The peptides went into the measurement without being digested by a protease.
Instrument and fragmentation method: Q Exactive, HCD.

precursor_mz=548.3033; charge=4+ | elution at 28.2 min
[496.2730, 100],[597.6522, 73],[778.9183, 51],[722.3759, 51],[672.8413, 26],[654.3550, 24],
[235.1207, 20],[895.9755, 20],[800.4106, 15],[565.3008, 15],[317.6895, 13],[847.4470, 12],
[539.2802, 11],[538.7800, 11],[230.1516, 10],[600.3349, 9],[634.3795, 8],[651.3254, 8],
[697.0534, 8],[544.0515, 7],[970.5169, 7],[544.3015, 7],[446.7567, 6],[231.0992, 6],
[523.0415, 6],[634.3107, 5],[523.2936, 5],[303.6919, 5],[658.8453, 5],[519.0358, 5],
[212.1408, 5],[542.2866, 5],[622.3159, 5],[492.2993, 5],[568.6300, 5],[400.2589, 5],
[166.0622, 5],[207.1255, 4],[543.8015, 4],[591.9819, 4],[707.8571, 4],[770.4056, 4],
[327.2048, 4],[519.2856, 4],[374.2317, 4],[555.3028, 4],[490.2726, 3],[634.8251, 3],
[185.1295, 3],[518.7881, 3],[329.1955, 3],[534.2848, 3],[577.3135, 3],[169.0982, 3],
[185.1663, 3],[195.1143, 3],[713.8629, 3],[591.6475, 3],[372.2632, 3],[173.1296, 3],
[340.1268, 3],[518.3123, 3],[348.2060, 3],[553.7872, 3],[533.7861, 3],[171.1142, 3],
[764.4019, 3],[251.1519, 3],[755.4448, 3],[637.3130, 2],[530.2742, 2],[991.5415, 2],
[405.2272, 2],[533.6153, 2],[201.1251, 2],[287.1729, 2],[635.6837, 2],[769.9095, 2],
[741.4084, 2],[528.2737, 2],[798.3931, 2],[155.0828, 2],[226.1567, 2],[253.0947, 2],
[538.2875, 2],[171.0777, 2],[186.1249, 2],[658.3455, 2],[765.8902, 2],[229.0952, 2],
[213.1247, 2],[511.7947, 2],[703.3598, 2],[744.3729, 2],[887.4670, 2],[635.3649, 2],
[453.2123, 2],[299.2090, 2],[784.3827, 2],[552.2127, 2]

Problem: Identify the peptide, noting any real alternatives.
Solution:
1) TKGIPHLVTHDARTIRYPD (confidence 99%)

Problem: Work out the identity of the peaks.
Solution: 231.0992 y(2); 764.4019 y(6); 991.5415 y(8); 496.2730 y(8)++; 553.7872 y(9)++; 622.3159 y(10)++; 672.8413 y(11)++; 722.3759 y(12)++; 778.9183 y(13)++; 847.4470 y(14)++; 565.3008 y(14)+++; 895.9755 y(15)++; 597.6522 y(15)+++; 654.3550 y(17)+++; 697.0534 y(18)+++; 523.0415 y(18)++++; 230.1516 b(2); 287.1729 b(3); 400.2589 b(4); 317.6895 b(6)++; 374.2317 b(7)++; 600.3349 b(11)++; 713.8629 y(12)-NH3++; 769.9095 y(13)-H2O++; 770.4056 y(13)-NH3++; 887.4670 y(15)-NH3++; 212.1408 b(2)-H2O; 213.1247 b(2)-NH3; 372.2632 a(4); 543.8015 parent-H2O++++; 544.0515 parent-NH3++++; 171.1142 int. GI; 173.1296 int. VT-CO; 186.1249 int. KG; 201.1251 int. VT; 207.1255 int. PH-CO; 235.1207 int. PH; 251.1519 int. HL; 253.0947 int. HD; 299.2090 int. KGI; 329.1955 int. ART; 348.2060 int. IPH; 405.2272 int. GIPH; 453.2123 int. VTHD; 523.2936 y(18)++++ 13C; 544.3015 parent-NH3++++ 13C